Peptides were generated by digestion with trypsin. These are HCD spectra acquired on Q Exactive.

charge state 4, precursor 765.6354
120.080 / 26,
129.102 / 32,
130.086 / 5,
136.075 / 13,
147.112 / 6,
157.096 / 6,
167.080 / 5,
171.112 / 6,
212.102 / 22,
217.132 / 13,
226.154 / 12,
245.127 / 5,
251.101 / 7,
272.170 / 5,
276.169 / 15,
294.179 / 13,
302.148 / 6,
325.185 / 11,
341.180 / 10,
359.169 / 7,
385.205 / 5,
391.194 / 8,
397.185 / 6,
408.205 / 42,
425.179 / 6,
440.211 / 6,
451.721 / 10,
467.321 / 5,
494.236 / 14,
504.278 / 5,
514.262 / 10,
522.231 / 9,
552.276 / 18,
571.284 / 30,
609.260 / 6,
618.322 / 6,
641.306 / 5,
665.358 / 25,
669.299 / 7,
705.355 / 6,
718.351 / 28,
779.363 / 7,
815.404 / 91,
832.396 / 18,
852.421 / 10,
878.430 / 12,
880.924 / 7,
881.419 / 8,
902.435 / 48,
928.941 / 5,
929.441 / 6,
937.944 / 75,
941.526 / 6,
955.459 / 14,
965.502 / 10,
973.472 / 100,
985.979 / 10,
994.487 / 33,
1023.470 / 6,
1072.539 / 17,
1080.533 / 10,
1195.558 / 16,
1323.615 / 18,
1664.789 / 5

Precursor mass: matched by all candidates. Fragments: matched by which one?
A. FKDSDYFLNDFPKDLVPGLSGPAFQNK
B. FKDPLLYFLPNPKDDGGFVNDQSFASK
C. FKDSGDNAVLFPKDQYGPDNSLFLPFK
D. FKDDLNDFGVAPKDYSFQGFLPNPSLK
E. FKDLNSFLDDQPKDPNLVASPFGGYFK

Best fit: E
Looking at matched b and y ions, we get 4 for A, 3 for B, 4 for C, 3 for D and 25 for E.

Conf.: 0.99
Peak annotations:
* 120.08 = imm. F
* 129.10 = y1-H2O
* 130.09 = y1-NH3
* 136.08 = imm. Y
* 147.11 = y1
* 171.11 = internal-VA
* 212.10 = internal-PN
* 217.13 = internal-PF-CO
* 226.15 = internal-PK
* 245.13 = internal-PF
* 276.17 = b2
* 294.18 = y2
* 302.15 = internal-PFG
* 325.19 = internal-PNL
* 341.18 = internal-PKD
* 359.17 = internal-PFGG
* 391.19 = b3
* 408.21 = y7 2+
* 425.18 = internal-FGGY
* 440.21 = y3-NH3
* 451.72 = y8 2+
* 504.28 = b4
* 514.26 = y4
* 522.23 = internal-PFGGY
* 552.28 = internal-PKDPN
* 571.28 = y5
* 618.32 = b5
* 665.36 = internal-PKDPNL
* 669.30 = internal-PFGGYF
* 705.36 = b6
* 718.35 = y6
* 815.40 = y7
* 832.40 = b14 2+
* 852.42 = b7
* 880.92 = b15 2+
* 881.42 = b15 2+ 13C
* 902.44 = y8
* 928.94 = b16-H2O 2+
* 929.44 = b16-H2O 2+ 13C
* 937.94 = b16 2+
* 955.46 = y9-H2O
* 965.50 = b8
* 973.47 = y9
* 985.98 = b17-NH3 2+
* 994.49 = b17 2+
* 1072.54 = y10
* 1080.53 = b9
* 1195.56 = b10
* 1323.62 = b11